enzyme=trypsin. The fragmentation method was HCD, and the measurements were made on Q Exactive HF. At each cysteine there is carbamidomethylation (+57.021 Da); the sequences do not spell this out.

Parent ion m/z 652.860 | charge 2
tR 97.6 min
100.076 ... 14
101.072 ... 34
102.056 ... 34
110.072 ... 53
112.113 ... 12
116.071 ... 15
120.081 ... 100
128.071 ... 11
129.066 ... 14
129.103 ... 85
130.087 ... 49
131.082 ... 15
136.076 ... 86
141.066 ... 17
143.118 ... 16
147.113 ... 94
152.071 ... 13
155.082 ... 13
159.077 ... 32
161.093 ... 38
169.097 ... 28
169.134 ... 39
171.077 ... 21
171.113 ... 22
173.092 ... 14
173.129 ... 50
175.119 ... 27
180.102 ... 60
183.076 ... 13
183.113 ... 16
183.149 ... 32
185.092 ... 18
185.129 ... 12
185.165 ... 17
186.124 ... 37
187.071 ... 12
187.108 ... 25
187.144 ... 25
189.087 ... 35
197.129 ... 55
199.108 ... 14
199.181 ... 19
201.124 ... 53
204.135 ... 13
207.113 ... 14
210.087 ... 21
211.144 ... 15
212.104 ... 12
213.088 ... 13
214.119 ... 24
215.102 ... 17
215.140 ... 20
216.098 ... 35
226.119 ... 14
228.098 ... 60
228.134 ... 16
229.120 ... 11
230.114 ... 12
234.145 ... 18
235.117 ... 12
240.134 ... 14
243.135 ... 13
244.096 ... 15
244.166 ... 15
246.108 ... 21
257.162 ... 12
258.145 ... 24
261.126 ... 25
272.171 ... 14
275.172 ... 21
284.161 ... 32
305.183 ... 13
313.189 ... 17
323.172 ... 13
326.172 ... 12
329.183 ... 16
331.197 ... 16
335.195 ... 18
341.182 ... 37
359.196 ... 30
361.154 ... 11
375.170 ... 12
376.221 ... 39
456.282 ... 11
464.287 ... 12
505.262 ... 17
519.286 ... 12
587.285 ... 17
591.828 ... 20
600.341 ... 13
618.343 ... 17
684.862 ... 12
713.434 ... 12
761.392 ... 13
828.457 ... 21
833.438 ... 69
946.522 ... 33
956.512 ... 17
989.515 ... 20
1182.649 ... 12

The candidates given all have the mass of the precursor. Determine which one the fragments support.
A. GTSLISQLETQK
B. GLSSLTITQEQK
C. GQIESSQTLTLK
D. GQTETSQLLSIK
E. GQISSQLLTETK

Best fit: A

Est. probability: 0.99
Assignments: 101.072 = imm(Q), 102.056 = imm(E), 129.103 = y1-H2O, 130.087 = y1-NH3, 131.082 = a2, 141.066 = b2-H2O, 147.113 = y1, 159.077 = b2, 228.098 = b3-H2O, 246.108 = b3, 257.162 = y2-H2O, 258.145 = y2-NH3, 275.172 = y2, 329.183 = int(ISQ), 331.197 = a4, 341.182 = b4-H2O, 359.196 = b4, 376.221 = y3, 505.262 = y4, 600.341 = y5-H2O, 618.343 = y5, 833.438 = y7, 946.522 = y8